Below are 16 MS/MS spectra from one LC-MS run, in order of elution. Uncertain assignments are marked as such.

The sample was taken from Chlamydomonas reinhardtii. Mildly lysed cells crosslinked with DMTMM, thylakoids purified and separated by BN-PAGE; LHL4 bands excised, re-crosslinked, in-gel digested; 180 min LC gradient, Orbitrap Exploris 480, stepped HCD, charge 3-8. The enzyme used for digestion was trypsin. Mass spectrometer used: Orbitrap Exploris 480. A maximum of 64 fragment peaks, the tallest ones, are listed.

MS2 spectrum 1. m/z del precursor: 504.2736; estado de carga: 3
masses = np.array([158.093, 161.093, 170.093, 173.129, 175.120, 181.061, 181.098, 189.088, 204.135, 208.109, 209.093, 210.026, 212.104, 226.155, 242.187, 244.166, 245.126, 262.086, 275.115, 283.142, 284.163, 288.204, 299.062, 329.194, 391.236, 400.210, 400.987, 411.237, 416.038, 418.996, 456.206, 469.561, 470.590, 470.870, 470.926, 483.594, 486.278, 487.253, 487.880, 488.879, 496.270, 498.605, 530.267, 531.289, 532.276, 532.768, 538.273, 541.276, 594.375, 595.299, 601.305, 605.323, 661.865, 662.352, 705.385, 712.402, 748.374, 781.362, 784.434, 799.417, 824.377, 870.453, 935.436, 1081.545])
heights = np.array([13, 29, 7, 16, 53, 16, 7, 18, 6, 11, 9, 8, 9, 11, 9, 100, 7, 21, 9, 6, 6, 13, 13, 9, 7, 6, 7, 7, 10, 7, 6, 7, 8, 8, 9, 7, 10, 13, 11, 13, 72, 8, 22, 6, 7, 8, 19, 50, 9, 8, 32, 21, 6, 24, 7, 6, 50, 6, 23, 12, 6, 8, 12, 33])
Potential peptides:
1. TSLKPNAHE[Dehydrated]EFKK (prob. 45%)
2. TSLKPNAHEE[Dehydrated]FKK (prob. 45%)
What each peak is, assuming the first: 161.09 -> a2 | 189.09 -> b2 | 283.14 -> internal-PNA | 284.16 -> b3-H2O | 400.21 -> y6^2 | 411.24 -> internal-KPNA | 470.59 -> y12^3 | 470.93 -> y12^3 13C | 498.61 -> precursor-NH3^3 | 532.28 -> y9-H2O^2 | 532.77 -> y9-NH3^2 | 541.28 -> y9^2 | 605.32 -> y10^2 | 661.87 -> y11^2 | 662.35 -> y5 | 705.39 -> y12^2 | 712.40 -> b7 | 799.42 -> y6 | 870.45 -> y7 | 1081.55 -> y9

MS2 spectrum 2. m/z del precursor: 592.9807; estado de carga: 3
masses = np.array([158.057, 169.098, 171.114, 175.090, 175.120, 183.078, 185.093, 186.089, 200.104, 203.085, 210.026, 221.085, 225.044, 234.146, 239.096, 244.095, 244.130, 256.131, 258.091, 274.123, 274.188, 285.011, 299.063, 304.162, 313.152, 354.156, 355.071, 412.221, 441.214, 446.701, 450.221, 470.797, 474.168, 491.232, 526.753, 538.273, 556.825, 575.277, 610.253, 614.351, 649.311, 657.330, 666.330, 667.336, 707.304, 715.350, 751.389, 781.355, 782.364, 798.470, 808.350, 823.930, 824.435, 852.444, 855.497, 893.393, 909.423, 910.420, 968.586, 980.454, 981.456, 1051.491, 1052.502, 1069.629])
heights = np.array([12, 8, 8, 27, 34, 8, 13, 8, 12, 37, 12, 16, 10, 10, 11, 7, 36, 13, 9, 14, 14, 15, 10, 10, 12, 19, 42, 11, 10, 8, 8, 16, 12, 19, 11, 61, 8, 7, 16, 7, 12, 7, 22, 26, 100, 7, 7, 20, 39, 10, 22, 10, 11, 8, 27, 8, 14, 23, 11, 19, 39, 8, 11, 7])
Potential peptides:
1. AAVVVRAEAQNADALTR and a sodium ion in place of a proton (+21.982 Da), position not fixed by the fragments (prob. 40%)
What each peak is: 491.23 -> y9^2 | 782.36 -> y7 | 893.39 -> y8-NH3 | 910.42 -> y8 | 981.46 -> y9

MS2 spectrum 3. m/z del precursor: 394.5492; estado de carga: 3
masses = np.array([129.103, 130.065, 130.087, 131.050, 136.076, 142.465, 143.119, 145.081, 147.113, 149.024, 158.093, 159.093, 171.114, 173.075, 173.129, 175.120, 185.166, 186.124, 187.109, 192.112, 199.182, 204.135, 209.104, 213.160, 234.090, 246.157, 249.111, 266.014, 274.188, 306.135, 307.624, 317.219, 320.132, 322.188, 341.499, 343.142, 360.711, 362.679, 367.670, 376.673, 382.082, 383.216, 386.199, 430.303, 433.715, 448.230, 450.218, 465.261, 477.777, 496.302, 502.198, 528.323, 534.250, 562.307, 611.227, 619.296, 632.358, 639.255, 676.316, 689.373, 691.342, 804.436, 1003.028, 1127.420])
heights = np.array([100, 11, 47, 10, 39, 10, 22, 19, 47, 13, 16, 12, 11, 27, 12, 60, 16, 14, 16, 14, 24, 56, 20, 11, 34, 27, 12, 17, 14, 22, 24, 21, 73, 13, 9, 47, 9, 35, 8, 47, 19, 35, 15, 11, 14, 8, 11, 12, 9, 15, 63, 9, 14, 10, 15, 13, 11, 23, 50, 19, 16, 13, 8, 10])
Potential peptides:
1. M[Oxidation]VTGD[Dehydrated]HLLIGK (prob. 55%)
2. M[Oxidation]VT[Dehydrated]GDHLLIGK (prob. 30%)
What each peak is, assuming the first: 129.10 -> y1-H2O | 130.09 -> y1-NH3 | 147.11 -> y1 | 186.12 -> y2-H2O | 187.11 -> y2-NH3 | 204.14 -> y2 | 317.22 -> y3 | 320.13 -> b6^2 | 367.67 -> b7-H2O^2 | 376.67 -> b7^2 | 430.30 -> y4 | 502.20 -> b5 | 639.26 -> b6

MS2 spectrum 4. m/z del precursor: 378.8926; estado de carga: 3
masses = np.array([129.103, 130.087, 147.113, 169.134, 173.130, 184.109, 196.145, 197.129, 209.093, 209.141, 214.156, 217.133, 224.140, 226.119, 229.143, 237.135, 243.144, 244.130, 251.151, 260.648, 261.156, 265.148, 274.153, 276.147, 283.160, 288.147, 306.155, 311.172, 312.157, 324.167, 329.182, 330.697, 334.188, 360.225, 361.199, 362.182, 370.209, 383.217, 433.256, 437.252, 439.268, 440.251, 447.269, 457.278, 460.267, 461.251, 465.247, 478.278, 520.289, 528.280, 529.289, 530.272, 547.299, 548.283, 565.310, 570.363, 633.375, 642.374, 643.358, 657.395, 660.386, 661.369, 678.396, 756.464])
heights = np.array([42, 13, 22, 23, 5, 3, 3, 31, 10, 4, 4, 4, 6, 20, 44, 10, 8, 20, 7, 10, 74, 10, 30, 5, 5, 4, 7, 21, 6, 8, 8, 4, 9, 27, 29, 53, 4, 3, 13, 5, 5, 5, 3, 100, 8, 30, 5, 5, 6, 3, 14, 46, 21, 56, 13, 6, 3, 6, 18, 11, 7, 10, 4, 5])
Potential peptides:
1. QIHVSLPVNK (prob. 99%)
What each peak is: 129.10 -> y1-H2O | 130.09 -> y1-NH3 | 147.11 -> y1 | 169.13 -> internal-PV-CO | 197.13 -> internal-PV | 209.14 -> internal-HV-CO | 214.16 -> a2 | 224.14 -> b2-H2O | 229.14 -> y4^2 | 237.14 -> internal-HV | 243.14 -> y2-H2O | 244.13 -> y2-NH3 | 251.15 -> internal-IH | 261.16 -> y2 | 274.15 -> b5-H2O^2 | 283.16 -> b5^2 | 306.16 -> internal-HVS-H2O | 311.17 -> internal-PVN | 324.17 -> internal-HVS | 330.70 -> b6-H2O^2 | 360.23 -> y3 | 361.20 -> b3-H2O | 362.18 -> b3-NH3 | 437.25 -> internal-IHVS | 439.27 -> y4-H2O | 440.25 -> y4-NH3 | 447.27 -> y8^2 | 457.28 -> y4 | 460.27 -> b4-H2O | 461.25 -> b4-NH3 | 478.28 -> b4 | 547.30 -> b5-H2O | 548.28 -> b5-NH3 | 565.31 -> b5 | 570.36 -> y5 | 657.40 -> y6 | 660.39 -> b6-H2O | 661.37 -> b6-NH3 | 678.40 -> b6 | 756.46 -> y7

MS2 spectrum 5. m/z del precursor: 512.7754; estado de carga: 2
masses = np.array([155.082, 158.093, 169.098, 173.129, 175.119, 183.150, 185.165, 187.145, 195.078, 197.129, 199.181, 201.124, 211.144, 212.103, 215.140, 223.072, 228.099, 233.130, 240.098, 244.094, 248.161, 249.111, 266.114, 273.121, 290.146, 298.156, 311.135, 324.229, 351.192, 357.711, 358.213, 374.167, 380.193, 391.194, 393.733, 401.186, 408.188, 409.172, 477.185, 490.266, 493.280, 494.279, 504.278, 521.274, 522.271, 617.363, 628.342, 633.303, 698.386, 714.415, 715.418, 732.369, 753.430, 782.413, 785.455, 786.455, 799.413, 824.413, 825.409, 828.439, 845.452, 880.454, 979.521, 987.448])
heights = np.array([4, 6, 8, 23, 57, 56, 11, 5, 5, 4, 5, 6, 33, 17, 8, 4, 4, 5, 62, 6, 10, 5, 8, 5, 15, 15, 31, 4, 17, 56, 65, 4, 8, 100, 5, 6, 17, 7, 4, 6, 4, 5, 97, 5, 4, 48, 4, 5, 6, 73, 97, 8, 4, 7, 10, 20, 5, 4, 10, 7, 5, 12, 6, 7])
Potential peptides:
1. QE[Dehydrated]APLITDR (prob. 90%)
What each peak is: 158.09 -> y1-NH3 | 169.10 -> internal-AP | 175.12 -> y1 | 183.15 -> internal-PL-CO | 187.15 -> internal-IT-CO | 197.13 -> internal-IT-H2O | 211.14 -> internal-PL | 212.10 -> a2 | 215.14 -> internal-IT | 223.07 -> b2-NH3 | 240.10 -> b2 | 273.12 -> y2-NH3 | 290.15 -> y2 | 311.14 -> b3 | 324.23 -> internal-PLI | 357.71 -> y6^2 | 374.17 -> y3-NH3 | 380.19 -> a4 | 391.19 -> y3 | 408.19 -> b4 | 493.28 -> a5 | 504.28 -> y4 | 521.27 -> b5 | 617.36 -> y5 | 714.42 -> y6 | 785.46 -> y7

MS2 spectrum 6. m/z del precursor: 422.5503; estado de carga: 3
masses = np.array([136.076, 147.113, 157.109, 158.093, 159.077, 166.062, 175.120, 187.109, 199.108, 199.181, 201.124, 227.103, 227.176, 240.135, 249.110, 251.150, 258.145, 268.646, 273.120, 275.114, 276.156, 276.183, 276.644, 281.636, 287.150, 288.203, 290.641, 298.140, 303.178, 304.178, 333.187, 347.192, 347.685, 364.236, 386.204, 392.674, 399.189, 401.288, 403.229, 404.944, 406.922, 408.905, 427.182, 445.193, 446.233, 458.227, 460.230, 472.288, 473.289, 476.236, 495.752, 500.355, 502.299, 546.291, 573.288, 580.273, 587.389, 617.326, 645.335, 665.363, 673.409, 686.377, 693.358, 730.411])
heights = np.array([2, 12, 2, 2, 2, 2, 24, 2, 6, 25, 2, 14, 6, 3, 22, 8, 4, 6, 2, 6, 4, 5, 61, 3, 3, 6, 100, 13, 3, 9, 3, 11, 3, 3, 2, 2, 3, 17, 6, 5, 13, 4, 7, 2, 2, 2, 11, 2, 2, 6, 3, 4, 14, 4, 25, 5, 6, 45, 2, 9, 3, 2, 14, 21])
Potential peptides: unknown

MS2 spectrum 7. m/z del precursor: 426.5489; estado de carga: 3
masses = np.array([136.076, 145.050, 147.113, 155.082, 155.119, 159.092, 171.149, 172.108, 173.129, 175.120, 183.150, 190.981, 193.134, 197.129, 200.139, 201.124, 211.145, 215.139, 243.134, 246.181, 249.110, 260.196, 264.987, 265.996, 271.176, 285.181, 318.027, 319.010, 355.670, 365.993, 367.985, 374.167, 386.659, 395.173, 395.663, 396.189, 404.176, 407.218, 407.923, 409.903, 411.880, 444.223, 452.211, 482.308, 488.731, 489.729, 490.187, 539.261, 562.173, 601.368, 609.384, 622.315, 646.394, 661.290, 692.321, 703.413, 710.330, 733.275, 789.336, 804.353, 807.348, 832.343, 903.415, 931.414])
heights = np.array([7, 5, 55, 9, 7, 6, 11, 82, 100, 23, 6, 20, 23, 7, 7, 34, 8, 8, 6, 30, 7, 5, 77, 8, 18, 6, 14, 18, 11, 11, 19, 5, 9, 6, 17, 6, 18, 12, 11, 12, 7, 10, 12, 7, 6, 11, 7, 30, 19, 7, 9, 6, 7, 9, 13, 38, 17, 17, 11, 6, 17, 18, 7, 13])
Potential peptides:
1. TVVPGNPLDDVK plus an aluminium ion in place of three protons (+23.958 Da), site not determined (prob. 40%)
What each peak is: 147.11 -> y1 | 173.13 -> a2 | 201.12 -> b2 | 246.18 -> y2 | 355.67 -> y6^2 | 404.18 -> y7-NH3^2 | 489.73 -> y9^2 | 539.26 -> y10^2 | 692.32 -> y6-H2O | 710.33 -> y6 | 807.35 -> y7-NH3

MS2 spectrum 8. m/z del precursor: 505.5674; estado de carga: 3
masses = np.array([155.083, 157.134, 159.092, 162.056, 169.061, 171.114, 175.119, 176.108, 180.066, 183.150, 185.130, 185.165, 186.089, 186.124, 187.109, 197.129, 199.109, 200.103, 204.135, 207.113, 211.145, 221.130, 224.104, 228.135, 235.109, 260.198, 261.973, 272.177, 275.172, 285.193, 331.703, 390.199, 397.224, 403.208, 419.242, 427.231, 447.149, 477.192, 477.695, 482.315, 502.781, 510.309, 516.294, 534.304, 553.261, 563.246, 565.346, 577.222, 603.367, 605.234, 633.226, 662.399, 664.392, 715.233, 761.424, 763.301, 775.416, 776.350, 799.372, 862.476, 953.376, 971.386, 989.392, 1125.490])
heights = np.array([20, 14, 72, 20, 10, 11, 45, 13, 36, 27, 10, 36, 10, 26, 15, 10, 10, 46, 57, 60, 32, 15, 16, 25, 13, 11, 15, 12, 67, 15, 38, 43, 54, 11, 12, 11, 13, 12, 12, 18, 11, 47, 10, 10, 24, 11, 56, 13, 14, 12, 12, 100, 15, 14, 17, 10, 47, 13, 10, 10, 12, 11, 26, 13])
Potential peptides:
1. AGALNVPEWYDAGK, carrying an aluminium ion in place of three protons (+23.958 Da) at an undetermined site (prob. 90%)
What each peak is: 159.09 -> Imm-W | 186.12 -> y2-H2O | 187.11 -> y2-NH3 | 200.10 -> b3 | 204.14 -> y2 | 275.17 -> y3 | 390.20 -> y4 | 427.23 -> b5 | 553.26 -> y5 | 715.23 -> internal-PE[Cation:Al]WYD | 776.35 -> b8 | 971.39 -> y8-H2O | 989.39 -> y8 | 1125.49 -> b10

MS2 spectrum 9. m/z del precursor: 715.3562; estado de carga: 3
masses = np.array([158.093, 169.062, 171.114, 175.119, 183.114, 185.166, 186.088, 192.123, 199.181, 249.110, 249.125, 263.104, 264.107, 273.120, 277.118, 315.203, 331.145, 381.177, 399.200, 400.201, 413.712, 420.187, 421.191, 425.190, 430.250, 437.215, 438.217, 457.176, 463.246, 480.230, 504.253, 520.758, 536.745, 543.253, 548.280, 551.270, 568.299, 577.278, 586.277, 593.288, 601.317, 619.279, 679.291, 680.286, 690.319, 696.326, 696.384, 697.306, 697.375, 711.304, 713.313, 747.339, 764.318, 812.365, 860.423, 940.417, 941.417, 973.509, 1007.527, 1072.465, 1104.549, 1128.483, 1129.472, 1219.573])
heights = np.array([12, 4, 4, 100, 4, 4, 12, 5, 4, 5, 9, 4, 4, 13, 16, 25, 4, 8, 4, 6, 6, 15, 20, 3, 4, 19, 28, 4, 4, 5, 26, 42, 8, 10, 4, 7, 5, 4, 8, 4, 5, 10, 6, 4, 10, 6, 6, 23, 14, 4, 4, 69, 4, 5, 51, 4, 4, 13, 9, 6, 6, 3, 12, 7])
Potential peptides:
1. M[Oxidation]GKPATLE[Dehydrated]VDMIIGADGANSR (prob. 50%)
2. M[Oxidation]GKPAT[Dehydrated]LEVDMIIGADGANSR (prob. 35%)
What each peak is, assuming the first: 158.09 -> y1-NH3 | 171.11 -> internal-IG | 175.12 -> y1 | 186.09 -> internal-AN | 273.12 -> internal-ANS | 413.71 -> b8^2 | 457.18 -> internal-E[Dehydrated]VDM | 463.25 -> b9^2 | 504.25 -> y5 | 520.76 -> b10^2 | 577.28 -> b11-H2O^2 | 586.28 -> b11^2 | 619.28 -> y6 | 690.32 -> y7 | 697.38 -> b7-H2O | 747.34 -> y8 | 860.42 -> y9 | 973.51 -> y10 | 1104.55 -> y11 | 1219.57 -> y12

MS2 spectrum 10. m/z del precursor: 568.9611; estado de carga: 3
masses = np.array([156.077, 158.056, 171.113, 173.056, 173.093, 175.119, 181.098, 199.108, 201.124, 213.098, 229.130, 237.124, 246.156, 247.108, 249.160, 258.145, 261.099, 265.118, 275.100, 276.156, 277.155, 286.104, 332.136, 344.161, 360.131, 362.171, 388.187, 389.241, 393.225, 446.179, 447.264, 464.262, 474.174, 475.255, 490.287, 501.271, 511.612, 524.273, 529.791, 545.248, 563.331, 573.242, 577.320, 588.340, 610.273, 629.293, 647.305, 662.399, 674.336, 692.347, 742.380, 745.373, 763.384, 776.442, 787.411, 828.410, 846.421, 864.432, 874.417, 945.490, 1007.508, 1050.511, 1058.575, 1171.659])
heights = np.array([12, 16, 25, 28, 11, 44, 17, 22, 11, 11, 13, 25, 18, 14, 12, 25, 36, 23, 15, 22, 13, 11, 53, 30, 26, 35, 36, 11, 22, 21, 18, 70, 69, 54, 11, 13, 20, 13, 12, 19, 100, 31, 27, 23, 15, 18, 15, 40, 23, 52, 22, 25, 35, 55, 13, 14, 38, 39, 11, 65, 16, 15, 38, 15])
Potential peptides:
1. GDPTYLIVT[Dehydrated]ADSTIEK (prob. 85%)
What each peak is: 173.06 -> b2 | 258.15 -> y2-H2O | 276.16 -> y2 | 344.16 -> internal-PTY-H2O | 362.17 -> internal-PTY | 389.24 -> y3 | 475.26 -> internal-PTYL | 490.29 -> y4 | 511.61 -> y14^3 | 529.79 -> y10^2 | 577.32 -> y5 | 588.34 -> internal-PTYLI | 629.29 -> b6-H2O | 647.31 -> b6 | 674.34 -> y6-H2O | 692.35 -> y6 | 742.38 -> b7-H2O | 745.37 -> y7-H2O | 763.38 -> y7 | 828.41 -> y8-H2O | 846.42 -> y8 | 945.49 -> y9 | 1058.58 -> y10 | 1171.66 -> y11

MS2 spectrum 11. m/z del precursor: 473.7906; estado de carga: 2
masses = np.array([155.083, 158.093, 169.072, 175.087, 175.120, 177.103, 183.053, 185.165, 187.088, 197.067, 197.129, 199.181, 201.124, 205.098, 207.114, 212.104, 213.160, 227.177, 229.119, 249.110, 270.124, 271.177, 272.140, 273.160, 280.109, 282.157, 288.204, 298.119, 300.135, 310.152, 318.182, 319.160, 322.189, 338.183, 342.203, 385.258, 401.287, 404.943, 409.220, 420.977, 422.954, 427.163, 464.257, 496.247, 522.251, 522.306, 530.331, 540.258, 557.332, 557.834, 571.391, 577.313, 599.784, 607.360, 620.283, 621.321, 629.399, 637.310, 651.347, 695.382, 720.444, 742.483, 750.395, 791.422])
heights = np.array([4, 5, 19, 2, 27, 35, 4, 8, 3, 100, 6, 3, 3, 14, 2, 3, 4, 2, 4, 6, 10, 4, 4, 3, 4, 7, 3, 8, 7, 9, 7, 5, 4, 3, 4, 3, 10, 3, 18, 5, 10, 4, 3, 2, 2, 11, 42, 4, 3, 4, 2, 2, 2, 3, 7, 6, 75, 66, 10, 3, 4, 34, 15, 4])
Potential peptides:
1. GFIVELLR (prob. 99%)
What each peak is: 158.09 -> y1-NH3 | 175.12 -> y1 | 177.10 -> a2 | 187.09 -> b2-H2O | 205.10 -> b2 | 271.18 -> y2-NH3 | 288.20 -> y2 | 318.18 -> b3 | 342.20 -> internal-IVE | 401.29 -> y3 | 530.33 -> y4 | 629.40 -> y5 | 742.48 -> y6

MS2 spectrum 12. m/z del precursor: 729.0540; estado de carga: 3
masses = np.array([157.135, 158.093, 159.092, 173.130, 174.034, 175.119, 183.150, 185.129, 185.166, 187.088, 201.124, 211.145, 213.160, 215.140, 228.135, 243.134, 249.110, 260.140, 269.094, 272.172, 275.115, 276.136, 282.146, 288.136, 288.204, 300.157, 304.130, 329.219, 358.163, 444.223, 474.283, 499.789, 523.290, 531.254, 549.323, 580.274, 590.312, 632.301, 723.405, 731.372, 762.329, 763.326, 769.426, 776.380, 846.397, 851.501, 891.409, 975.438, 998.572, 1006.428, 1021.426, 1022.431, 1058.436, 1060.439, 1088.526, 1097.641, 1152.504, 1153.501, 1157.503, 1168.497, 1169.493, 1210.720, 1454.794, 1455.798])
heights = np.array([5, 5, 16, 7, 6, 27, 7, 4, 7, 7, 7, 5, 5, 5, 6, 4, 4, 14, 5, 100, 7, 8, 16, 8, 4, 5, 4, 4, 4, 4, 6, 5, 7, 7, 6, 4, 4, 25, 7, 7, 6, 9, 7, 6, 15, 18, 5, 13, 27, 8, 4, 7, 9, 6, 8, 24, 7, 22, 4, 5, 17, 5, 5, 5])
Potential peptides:
1. KTVPSD[Dehydrated]LKFVIEDVTSGDPR (prob. 45%)
2. KTVPS[Dehydrated]DLKFVIEDVTSGDPR (prob. 30%)
What each peak is, assuming the first: 158.09 -> y1-NH3 | 173.13 -> internal-TV-CO | 175.12 -> y1 | 185.17 -> internal-VI-CO | 201.12 -> internal-TV | 213.16 -> internal-VI | 215.14 -> internal-IE-CO | 243.13 -> internal-IE | 272.17 -> y2 | 329.22 -> b3 | 358.16 -> internal-IED | 444.22 -> y4 | 499.79 -> b9^2 | 523.29 -> internal-PSD[Dehydrated]LK | 531.25 -> y5 | 549.32 -> b10^2 | 632.30 -> y6 | 723.41 -> b7 | 731.37 -> y7 | 846.40 -> y8 | 851.50 -> b8 | 975.44 -> y9 | 998.57 -> b9 | 1088.53 -> y10 | 1097.64 -> b10 | 1210.72 -> b11 | 1454.79 -> b13 | 1455.80 -> b13 13C

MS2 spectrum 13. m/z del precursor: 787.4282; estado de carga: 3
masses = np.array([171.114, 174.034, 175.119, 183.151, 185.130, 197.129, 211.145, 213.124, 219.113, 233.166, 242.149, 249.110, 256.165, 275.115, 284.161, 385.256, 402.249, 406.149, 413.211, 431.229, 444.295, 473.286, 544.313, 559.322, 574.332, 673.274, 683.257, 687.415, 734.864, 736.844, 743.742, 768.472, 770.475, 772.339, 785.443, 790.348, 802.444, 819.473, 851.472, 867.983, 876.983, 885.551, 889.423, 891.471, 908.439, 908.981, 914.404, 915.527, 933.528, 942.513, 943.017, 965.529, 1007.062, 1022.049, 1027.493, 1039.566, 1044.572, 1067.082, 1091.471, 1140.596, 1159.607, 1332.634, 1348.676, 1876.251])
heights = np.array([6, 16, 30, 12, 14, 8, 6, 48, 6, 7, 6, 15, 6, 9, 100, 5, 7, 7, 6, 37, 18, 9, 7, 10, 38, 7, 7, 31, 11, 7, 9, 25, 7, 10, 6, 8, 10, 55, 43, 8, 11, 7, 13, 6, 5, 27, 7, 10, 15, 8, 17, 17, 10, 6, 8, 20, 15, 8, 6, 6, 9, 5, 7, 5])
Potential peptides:
1. [Formyl]-ALAFIDPDRLSM[Oxidation]TVVLTALNR (prob. 90%)
What each peak is: 175.12 -> y1 | 185.13 -> a2 | 213.12 -> b2 | 219.11 -> internal-AF | 256.17 -> a3 | 284.16 -> b3 | 402.25 -> y3 | 431.23 -> b4 | 473.29 -> y4 | 544.31 -> b5 | 574.33 -> y5 | 687.42 -> y6 | 768.47 -> y7-H2O | 819.47 -> y15-CH4SO^2 | 851.47 -> y15^2 | 876.98 -> y16-CH4SO^2 | 885.55 -> y8 | 908.98 -> y16^2 | 933.53 -> y17-CH4SO^2 | 965.53 -> y17^2 | 1140.60 -> b10

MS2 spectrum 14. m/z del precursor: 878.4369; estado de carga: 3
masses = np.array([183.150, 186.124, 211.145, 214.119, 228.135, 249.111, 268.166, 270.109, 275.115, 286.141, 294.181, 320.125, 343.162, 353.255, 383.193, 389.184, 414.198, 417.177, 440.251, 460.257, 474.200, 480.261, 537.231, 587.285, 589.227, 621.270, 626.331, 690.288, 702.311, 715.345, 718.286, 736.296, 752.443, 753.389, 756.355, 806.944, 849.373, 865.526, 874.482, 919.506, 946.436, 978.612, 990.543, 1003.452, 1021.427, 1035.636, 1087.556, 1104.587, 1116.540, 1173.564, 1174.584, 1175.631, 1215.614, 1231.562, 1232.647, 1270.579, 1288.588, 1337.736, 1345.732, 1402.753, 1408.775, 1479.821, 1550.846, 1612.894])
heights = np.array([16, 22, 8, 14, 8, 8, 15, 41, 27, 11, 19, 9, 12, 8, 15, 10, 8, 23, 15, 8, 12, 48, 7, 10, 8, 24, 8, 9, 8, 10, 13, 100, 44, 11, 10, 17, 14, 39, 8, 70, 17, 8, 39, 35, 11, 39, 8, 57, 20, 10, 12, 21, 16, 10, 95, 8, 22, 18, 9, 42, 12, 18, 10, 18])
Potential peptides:
1. GDLPGDFGFDPLGLGANAE[Dehydrated]SLKWFK (prob. 55%)
2. GDLPGDFGFDPLGLGANAES[Dehydrated]LKWFK (prob. 20%)
What each peak is, assuming the first: 183.15 -> internal-LP-CO | 211.15 -> internal-LP | 228.14 -> internal-GLG | 268.17 -> internal-LPG | 270.11 -> internal-PGD | 286.14 -> b3 | 294.18 -> y2 | 320.13 -> internal-GDF | 383.19 -> b4 | 417.18 -> internal-PGDF | 440.25 -> internal-E[Dehydrated]SLK | 460.26 -> y7^2 | 474.20 -> internal-PGDFG | 480.26 -> y3 | 537.23 -> b6-H2O | 621.27 -> internal-PGDFGF | 702.31 -> b7 | 806.94 -> y15^2 | 919.51 -> y7 | 990.54 -> y8 | 1021.43 -> b10 | 1087.56 -> y9-NH3 | 1104.59 -> y9 | 1174.58 -> y22^2 | 1175.63 -> y10 | 1215.61 -> y11-NH3 | 1231.56 -> b12 | 1232.65 -> y11 | 1270.58 -> b13-H2O | 1288.59 -> b13 | 1345.73 -> y12 | 1402.75 -> y13 | 1612.89 -> y15

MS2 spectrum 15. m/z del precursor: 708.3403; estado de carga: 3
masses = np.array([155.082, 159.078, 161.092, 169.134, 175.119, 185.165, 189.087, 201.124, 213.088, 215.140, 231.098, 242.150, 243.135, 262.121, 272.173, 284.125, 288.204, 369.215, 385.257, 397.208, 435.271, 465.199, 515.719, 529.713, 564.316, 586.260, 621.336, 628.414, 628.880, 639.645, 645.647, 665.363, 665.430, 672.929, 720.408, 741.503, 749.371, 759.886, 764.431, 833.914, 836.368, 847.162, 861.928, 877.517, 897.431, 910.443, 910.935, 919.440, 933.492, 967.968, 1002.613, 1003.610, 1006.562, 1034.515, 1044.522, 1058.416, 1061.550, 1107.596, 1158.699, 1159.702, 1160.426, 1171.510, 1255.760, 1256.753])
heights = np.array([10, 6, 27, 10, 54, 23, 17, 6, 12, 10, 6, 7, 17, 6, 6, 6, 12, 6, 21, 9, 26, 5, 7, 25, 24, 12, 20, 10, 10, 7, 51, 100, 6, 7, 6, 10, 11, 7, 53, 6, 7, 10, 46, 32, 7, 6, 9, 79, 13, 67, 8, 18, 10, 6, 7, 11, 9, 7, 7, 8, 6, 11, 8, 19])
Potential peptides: none found

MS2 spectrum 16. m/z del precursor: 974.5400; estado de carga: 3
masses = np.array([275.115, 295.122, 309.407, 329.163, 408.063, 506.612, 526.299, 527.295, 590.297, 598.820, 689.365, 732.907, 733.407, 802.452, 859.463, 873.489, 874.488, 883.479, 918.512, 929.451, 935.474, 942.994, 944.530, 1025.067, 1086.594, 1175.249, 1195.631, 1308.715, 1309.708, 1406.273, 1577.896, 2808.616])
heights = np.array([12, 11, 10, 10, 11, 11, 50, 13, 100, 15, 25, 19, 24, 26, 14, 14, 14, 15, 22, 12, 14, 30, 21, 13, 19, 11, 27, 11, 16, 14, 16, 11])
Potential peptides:
1. LFPGPHLYAGAAIVGLWAAAAALVPAM[Oxidation]QK as its M+1 isotope (prob. 85%)
What each peak is: 329.16 -> internal-WAA | 526.30 -> y5-CH4SO | 590.30 -> y5 | 689.37 -> y6 | 732.91 -> b15^2 | 733.41 -> b15^2 13C | 802.45 -> y7 | 873.49 -> y8 | 874.49 -> y8 13C | 944.53 -> y9 | 1086.59 -> y11 | 1195.63 -> b12 | 1308.72 -> b13 | 1309.71 -> b13 13C | 1577.90 -> b16